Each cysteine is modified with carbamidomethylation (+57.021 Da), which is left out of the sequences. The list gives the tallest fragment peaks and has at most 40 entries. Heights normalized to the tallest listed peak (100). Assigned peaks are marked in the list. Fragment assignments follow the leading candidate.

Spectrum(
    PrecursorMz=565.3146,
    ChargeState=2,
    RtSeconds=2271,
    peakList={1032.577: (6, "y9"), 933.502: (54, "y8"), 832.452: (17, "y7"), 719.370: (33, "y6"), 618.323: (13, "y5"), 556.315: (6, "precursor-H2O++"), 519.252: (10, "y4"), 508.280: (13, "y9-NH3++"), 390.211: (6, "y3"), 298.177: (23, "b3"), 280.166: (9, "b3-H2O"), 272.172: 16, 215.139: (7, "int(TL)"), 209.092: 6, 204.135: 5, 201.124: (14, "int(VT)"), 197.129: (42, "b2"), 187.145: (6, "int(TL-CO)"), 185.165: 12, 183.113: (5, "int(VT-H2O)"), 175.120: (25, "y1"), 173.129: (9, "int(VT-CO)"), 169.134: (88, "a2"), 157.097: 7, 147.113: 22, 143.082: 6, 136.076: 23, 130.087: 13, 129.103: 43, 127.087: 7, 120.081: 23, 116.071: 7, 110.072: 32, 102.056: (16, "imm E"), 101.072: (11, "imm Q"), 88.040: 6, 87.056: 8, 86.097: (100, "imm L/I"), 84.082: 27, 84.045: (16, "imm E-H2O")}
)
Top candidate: PVTLTVEQSR
Posterior probability: 99%
Other contenders: -
Elemental formula: C48H84N14O17
Calculated monoisotopic mass: 1128.6139 Da
Precursor mass error: +0.7 ppm
Share of listed intensity explained: 67%
Backbone bonds with an ion: 8 of 9
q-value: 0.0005
Order not shown by the fragments: Q8-S9

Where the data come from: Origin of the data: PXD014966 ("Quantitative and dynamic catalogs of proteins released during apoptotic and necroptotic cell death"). The biological material was derived from Homo sapiens. Cleaved with trypsin. Fragmentation = HCD.